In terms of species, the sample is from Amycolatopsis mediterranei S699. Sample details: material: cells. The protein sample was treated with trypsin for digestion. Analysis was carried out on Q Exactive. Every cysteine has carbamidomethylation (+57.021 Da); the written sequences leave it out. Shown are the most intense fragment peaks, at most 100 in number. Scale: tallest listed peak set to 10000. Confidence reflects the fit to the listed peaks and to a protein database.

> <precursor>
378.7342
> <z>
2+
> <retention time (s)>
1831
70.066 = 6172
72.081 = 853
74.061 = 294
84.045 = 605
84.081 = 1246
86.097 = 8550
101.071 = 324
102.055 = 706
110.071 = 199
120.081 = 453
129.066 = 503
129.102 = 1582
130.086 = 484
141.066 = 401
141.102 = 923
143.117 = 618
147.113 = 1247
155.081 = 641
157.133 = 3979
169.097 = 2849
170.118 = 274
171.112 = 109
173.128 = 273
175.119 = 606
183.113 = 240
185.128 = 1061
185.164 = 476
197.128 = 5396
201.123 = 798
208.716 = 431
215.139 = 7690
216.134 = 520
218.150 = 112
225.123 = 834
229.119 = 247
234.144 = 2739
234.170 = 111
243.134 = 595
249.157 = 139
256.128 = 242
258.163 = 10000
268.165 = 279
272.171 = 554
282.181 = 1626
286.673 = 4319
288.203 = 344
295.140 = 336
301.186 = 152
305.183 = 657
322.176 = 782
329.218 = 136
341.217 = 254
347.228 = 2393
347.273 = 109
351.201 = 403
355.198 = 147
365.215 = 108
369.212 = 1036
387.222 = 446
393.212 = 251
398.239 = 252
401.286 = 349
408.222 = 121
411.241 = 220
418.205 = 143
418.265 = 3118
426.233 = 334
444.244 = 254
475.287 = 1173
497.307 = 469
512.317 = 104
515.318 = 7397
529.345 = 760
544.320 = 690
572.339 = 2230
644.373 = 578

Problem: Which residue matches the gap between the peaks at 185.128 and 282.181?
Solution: The residue mass of proline (P) is 97.053, which matches the gap of 97.053.

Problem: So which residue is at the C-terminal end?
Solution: Lysine (K)

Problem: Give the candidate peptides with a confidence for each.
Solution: ALPGISAK (confident)

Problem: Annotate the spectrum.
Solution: 147.113 y1, 218.150 y2, 305.183 y3, 418.265 y4, 475.287 y5, 572.339 y6, 286.673 y6²⁺, 185.128 b2, 282.181 b3, 129.102 y1-H2O, 130.086 y1-NH3, 201.123 y2-NH3, 157.133 a2, 268.165 internal LPG, 355.198 internal PGIS, 426.233 internal PGISA, 70.066 Imm-P, 84.081 Imm-K-NH3, 86.097 Imm-L/I